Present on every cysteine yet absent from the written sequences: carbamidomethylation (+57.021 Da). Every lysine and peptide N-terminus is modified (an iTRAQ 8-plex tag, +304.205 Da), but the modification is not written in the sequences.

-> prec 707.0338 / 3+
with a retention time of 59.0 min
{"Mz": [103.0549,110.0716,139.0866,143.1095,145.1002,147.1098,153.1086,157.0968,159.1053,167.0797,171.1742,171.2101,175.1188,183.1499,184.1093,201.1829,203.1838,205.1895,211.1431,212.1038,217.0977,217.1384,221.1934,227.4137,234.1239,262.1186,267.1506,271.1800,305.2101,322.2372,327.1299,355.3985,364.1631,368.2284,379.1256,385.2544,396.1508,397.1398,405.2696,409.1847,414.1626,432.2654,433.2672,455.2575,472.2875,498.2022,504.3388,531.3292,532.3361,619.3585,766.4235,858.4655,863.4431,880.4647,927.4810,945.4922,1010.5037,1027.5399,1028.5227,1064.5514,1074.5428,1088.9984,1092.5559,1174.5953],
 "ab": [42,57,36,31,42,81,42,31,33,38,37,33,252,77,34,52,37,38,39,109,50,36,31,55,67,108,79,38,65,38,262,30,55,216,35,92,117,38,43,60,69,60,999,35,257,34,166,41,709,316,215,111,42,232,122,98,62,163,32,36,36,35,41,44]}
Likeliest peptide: QVPNDSFFNFFSPLR (99%)
Mods: only the fixed ones; Chemical formula: C93[13C]7H143N24[15N]O26; Monoisotopic mass: 2118.0841 Da; Precursor error: -2.1 ppm; Matched intensity: 78%; Cleavages seen: 11 of 14; Precursor neutral mass: 2118.080 Da
Peak identities: b1 433.2672; b2 532.3361; y5 619.3585; int. PND 327.1299; y4 472.2875; y1 175.1188; y7 880.4647; y3-17 368.2284; y6 766.4235; a2 504.3388; y8 1027.5399; b6-18 927.4810; b5 858.4655; int. PN 212.1038; int. FN 262.1186; b6 945.4922; y3 385.2544; int. PL-28 183.1499; int. PNDS 414.1626; int. FN-28 234.1239; whole tag 305.2101; y8-17 1010.5037; int. FFN 409.1847; y9 1174.5953; a1 405.2696; y7-17 863.4431; b7 1092.5559; int. PL 211.1431; y2-17 271.1800; b7-18 1074.5428; y4-17 455.2575; int. PN-28 184.1093

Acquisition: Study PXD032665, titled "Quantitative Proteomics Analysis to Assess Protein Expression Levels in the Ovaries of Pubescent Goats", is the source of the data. Source organism: Capra hircus. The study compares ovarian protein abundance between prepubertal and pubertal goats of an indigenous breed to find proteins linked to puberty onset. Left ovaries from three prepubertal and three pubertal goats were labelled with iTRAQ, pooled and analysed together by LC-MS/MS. The peptides come from proteins digested with trypsin. Run on Q Exactive HF.